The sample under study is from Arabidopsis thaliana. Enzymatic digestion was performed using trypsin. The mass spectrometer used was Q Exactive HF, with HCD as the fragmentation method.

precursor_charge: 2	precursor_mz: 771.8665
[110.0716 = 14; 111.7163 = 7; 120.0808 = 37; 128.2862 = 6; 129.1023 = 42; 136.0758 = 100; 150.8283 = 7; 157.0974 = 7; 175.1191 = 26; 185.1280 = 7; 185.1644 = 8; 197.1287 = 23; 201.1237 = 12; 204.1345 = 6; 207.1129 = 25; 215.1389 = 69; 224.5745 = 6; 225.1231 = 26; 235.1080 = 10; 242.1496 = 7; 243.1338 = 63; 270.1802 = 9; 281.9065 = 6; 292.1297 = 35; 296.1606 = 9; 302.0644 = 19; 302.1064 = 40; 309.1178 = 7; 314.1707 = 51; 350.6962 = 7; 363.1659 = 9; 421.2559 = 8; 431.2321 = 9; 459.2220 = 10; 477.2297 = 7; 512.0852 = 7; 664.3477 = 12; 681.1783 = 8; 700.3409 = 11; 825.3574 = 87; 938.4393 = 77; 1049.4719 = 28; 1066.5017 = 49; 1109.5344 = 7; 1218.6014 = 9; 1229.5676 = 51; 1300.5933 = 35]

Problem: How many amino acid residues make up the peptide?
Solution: Residues: 12.

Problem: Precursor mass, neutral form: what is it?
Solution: The expression (m/z − 1.00728) × 2 evaluates to 1541.718 Da.

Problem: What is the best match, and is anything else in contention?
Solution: ELAYQIC[+57.0215]N[+0.9840]EFVR 95%

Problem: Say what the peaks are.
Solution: 175.1191 = y1 +R, 421.2559 = y3 +FV, 825.3574 = y6 +C[+57.0215]N[+0.9840]E, 938.4393 = y7 +I, 1066.5017 = y8 +Q, 1229.5676 = y9 +Y, 1300.5933 = y10 +A, 243.1338 = b2 +EL, 314.1707 = b3 +A, 477.2297 = b4 +Y, 1049.4719 = y8-NH3, 225.1231 = b2-H2O, 296.1606 = b3-H2O, 459.2220 = b4-H2O, 215.1389 = a2, 185.1280 = int. LA, 207.1129 = int. AY-CO, 235.1080 = int. AY, 242.1496 = int. QI, 292.1297 = int. YQ, 363.1659 = int. AYQ, 120.0808 = imm F, 136.0758 = imm Y

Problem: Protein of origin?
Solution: DEAD-box ATP-dependent RNA helicase 56 (RH56, Q9LFN6), residues 125 to 136 (shared; other genes: 5).

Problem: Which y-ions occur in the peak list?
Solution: y1, y3, y6, y7, y8, y9 and y10.

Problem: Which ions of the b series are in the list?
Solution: b2, b3 and b4.